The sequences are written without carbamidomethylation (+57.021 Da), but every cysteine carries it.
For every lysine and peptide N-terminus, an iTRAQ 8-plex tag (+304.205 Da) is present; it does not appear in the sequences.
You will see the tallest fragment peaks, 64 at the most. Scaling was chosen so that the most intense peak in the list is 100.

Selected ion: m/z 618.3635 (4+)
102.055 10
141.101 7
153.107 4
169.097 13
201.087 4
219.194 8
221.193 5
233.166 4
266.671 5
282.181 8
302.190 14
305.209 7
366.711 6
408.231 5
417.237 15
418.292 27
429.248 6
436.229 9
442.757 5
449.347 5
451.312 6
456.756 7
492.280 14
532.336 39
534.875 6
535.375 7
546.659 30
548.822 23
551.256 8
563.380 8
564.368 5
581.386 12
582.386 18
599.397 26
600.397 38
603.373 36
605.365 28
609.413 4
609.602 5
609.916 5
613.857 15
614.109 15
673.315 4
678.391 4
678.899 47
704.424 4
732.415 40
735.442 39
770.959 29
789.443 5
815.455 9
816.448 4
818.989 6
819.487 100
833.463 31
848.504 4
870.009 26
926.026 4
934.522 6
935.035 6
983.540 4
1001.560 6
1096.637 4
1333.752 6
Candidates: {"LNAETPALFLLKDFNR": "99%"}
Formula: C100[13C]14H184N28[15N]2O30 | Theoretical neutral mass: 2469.4205 Da | Precursor mass error: +1.8 ppm | Matched intensity: 70% | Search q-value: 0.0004 | Taxon: Phaeodactylum tricornutum | Order not fixed by the main ion series: F14-R16
Marked peaks:
| m/z | ion |
|---|---|
| 102.055 | immonium E |
| 141.101 | int(PA-CO) |
| 169.097 | int(PA) |
| 201.087 | int(AE) |
| 282.181 | int(PAL) |
| 305.209 | whole tag |
| 418.292 | b1 |
| 429.248 | int(PALF) |
| 436.229 | y3 |
| 492.280 | y5(2+) |
| 532.336 | b2 |
| 546.659 | y11(3+) |
| 548.822 | y6(2+) |
| 551.256 | y4 |
| 603.373 | b3 |
| 605.365 | y7(2+) |
| 613.857 | precursor-H2O(4+) |
| 614.109 | precursor-NH3(4+) |
| 678.899 | y8(2+) |
| 704.424 | a4 |
| 732.415 | b4 |
| 735.442 | y9(2+) |
| 770.959 | y10(2+) |
| 815.455 | b5-H2O |
| 819.487 | y11(2+) |
| 833.463 | b5 |
| 870.009 | y12(2+) |
| 934.522 | y13(2+) |
| 1001.560 | b7 |
| 1096.637 | y6 |

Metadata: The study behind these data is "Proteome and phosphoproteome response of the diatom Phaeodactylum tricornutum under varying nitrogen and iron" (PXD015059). Source species: Phaeodactylum tricornutum. Experimental condition: material: cells. Protease used: trypsin. Analysis was carried out on LTQ Orbitrap Velos.